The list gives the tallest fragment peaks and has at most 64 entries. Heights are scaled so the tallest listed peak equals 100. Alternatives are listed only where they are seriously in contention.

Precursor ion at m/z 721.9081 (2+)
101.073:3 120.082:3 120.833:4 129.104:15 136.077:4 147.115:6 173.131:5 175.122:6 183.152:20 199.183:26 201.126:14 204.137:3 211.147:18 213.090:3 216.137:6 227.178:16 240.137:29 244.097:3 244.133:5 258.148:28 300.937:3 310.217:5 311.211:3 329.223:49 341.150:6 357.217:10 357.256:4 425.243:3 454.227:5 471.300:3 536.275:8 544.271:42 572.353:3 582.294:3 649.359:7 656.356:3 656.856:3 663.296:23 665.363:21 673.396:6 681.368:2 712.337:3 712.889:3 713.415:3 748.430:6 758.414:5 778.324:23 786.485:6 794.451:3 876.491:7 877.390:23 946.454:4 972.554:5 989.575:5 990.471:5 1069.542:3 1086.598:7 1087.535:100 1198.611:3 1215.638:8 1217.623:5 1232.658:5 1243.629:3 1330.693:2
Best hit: IPDQLQVISSGTGK
Conf.: confident, 99%
Elemental formula: C62H107N17O22
Theoretical neutral mass: 1441.7777 Da
Precursor error: +16.6 ppm
Cleavages seen: 9 of 13
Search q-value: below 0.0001
Precursor neutral mass: 1441.802 Da
Order not fixed by the main ion series: D3-Q4, S9-T12
Fragment assignments:
665.363 → y13++
183.152 → a2+
211.147 → b2+
129.104 → y1-H2O+
1215.638 → y12-NH3+
536.275 → y6+
876.491 → y9+
649.359 → y7+
147.115 → y1+
748.430 → y8+
989.575 → y10+
972.554 → y10-NH3+
1232.658 → y12+
656.856 → y13-NH3++
794.451 → b7+
204.137 → y2+
656.356 → y13-H2O++
101.073 → Q immonium

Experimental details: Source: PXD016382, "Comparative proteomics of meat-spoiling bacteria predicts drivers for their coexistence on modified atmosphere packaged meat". The sample: material: bacterial cells; medium: meat simulation medium; time: exponential growth phase. Peptides were produced with trypsin as the protease. Spectra were acquired by HCD fragmentation; the instrument was Q Exactive HF-X.